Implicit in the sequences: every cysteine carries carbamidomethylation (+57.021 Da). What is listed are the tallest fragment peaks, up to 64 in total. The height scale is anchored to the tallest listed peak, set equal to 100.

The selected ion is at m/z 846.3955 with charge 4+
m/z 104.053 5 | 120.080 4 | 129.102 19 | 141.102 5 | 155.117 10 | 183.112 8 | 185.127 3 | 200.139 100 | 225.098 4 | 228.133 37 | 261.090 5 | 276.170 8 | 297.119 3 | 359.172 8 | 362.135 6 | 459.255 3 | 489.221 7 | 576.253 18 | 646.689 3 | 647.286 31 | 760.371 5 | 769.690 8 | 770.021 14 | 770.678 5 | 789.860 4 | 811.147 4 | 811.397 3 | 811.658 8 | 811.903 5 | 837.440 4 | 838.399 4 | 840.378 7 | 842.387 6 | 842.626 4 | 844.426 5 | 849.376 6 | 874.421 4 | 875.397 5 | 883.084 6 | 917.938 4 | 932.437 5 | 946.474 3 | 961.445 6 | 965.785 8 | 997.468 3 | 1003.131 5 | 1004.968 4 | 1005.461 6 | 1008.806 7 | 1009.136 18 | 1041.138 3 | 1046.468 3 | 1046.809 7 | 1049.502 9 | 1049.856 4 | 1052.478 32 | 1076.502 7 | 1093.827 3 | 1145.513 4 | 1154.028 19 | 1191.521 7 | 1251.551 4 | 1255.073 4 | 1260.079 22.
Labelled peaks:
489.22	y4
576.25	y5
647.29	y6
760.37	y7
874.42	y8
1005.46	y9
1191.52	y11
917.94	y16++
961.45	y17++
1004.97	y18++
1154.03	y21++
769.69	y21+++
1260.08	y23++
840.38	y23+++
883.08	y24+++
965.79	y26+++
1008.81	y27+++
1052.48	y28+++
228.13	b2
359.17	b3
1076.50	b9
1255.07	b22++
1145.51	y21-NH3++
1251.55	y23-NH3++
200.14	a2
185.13	IA internal
261.09	ME internal
276.17	FK internal
362.14	MET internal
104.05	M immonium
120.08	F immonium
770.02	y21+++ iso1
1009.14	y27+++ iso1
Suggested sequence: NIMETFKPDPNSSSFKRPDGEMNIASGCPR
P(correct): 99%
Other candidates: nothing close
Matched intensity: 72%; Protein: TNF receptor-associated factor 5 (TRAF5, O00463); Organism: Homo sapiens; Observed mass: 3381.553 Da

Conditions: In terms of species, the sample is from Homo sapiens. Recorded for this sample: extract: whole proteome; method: triplex SILAC (light/medium/heavy), basic reversed-phase fractionation, Q Exactive; silac mix: light lenalidomide 1 uM, medium lenalidomide 10 uM, heavy DMSO; fraction: 14. The proteins were cleaved with trypsin. Note that fragmentation was by HCD.